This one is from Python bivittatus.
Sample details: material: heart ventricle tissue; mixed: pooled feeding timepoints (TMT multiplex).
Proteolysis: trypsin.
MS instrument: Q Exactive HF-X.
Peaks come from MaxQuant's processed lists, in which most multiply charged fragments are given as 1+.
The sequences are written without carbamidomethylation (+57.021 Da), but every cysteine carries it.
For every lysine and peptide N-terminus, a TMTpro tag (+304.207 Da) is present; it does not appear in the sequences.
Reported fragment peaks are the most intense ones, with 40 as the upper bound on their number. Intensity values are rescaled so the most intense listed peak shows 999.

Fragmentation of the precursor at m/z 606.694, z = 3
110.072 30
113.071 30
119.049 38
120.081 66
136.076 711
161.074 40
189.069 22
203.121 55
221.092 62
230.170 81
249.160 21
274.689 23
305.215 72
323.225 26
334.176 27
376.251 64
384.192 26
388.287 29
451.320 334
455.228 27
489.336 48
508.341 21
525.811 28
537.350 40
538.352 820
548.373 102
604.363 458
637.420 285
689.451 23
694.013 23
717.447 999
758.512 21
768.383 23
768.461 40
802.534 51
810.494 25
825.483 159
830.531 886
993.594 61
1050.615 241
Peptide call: ALDLLYGMVSK (99%)
Mods: only the fixed ones | Elemental formula: C71[13C]14H142N14[15N]4O22S | Theoretical neutral mass: 1817.0618 Da | Intensity explained: 88% | Bond coverage: 10 of 10 | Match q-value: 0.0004 | Measured neutral mass: 1817.060 Da | Order taken from the database: none
Fragment assignments:
717.447  b4+
830.531  b5+
538.352  y2+
136.076  imm. Y
604.363  b3+
451.320  y1+
637.420  y3+
1050.615  b7+
825.483  y5+
305.215  tag ion
376.251  b1+
221.092  internal-YG
993.594  b6+
802.534  a5+
489.336  b2+
768.461  y4+
161.074  internal-GM-CO
334.176  internal-LYG
689.451  a4+
189.069  internal-GM